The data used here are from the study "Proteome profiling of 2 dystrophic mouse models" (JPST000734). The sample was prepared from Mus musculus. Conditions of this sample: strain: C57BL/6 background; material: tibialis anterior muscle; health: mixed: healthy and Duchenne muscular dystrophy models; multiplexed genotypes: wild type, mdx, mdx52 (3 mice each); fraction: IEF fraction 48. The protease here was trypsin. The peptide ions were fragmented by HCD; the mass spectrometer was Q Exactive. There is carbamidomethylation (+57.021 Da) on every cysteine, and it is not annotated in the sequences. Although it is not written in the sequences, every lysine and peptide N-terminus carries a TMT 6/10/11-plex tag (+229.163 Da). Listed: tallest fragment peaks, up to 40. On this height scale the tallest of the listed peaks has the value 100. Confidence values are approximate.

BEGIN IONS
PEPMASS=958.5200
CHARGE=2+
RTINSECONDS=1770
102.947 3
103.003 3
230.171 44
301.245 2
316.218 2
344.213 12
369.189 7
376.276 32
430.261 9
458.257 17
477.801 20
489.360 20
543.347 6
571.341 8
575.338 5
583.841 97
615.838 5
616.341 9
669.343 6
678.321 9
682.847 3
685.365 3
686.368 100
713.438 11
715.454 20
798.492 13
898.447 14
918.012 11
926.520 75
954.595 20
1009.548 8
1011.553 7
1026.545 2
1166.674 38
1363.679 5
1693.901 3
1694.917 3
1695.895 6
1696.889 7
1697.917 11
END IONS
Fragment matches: 376.276 is y1 +K, 489.360 is y2 +I, 715.454 is y4 +PE, 615.838 is y8 2+, 344.213 is b1 +N, 458.257 is b2 +N, 571.341 is b3 +L, 686.368 is b4 +D, 898.447 is b6 +PD, 798.492 is y5-CH4SO, 954.595 is y6-CH4SO, 1166.674 is y8-CH4SO, 583.841 is y8-CH4SO 2+, 669.343 is b4-NH3, 1363.679 is b10-CH4SO, 316.218 is a1, 430.261 is a2, 543.347 is a3, 926.520 is prec-CH4SO 2+, 369.189 is int. PDR, 230.171 is tag ion
What it could be:
- NNLDPDRM[Oxidation]PEIK, 99%
Monoisotopic mass: 1915.0239 Da
Error: +0.8 ppm
Intensity explained: 81%
Bond coverage: 8 of 11
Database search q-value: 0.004
Measured neutral mass: 1915.025 Da
Residues whose order the peaks leave open: P5-D6, R7-M8, P9-E10